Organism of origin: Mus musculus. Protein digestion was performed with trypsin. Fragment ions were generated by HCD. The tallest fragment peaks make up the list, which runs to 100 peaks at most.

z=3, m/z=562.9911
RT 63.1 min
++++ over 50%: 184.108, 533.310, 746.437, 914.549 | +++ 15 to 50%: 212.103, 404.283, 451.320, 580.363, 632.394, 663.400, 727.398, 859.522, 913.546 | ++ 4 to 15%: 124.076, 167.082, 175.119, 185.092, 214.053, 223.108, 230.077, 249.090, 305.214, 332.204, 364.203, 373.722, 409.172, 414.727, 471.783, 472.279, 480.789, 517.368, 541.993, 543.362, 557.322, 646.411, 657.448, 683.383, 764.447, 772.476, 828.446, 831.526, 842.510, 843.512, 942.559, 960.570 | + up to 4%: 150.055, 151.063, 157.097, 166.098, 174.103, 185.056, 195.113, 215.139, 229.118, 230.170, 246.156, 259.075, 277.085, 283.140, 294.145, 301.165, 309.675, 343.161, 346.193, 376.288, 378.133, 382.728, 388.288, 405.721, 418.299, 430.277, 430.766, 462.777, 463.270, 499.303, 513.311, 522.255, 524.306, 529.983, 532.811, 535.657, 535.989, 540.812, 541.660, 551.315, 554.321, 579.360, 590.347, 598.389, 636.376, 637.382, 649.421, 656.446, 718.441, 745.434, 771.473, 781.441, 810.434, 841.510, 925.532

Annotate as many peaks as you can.
- y1 +K(tmtpro), 451.320
- y2 +E, 580.363
- y3 +M(ox), 727.398
- y3(2+), 364.203
- y4 +T, 828.446
- y4(2+), 414.727
- b1 +(tmtpro)-V, 404.283
- b2 +L, 517.368
- b3 +D, 632.394
- b4 +N, 746.437
- b5 +L, 859.522
- b6 +T, 960.570
- y3-64, 663.400
- y3-64(2+), 332.204
- y4-64, 764.447
- y4-18, 810.434
- y4-64(2+), 382.728
- y4-18(2+), 405.721
- b5-18, 841.510
- b6-18, 942.559
- a1, 376.288
- a4, 718.441
- a5, 831.526
- precursor-64(3+), 541.660
- internal LDN, 343.161
- internal TM(ox)E, 378.133
- cleaved tag, 305.214
- precursor-64(3+) 13C, 541.993

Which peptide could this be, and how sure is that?
(tmtpro)-VLDNLTM(ox)EK(tmtpro) (0.99)

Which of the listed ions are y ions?
y1, y2, y3 and y4.

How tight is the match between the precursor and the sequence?
Since the calculated m/z is 562.9912, the error works out to -0.3 ppm.

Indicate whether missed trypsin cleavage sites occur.
None.

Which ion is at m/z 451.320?
m/z 451.320 represents y1, namely the last residue (K), charge 1+.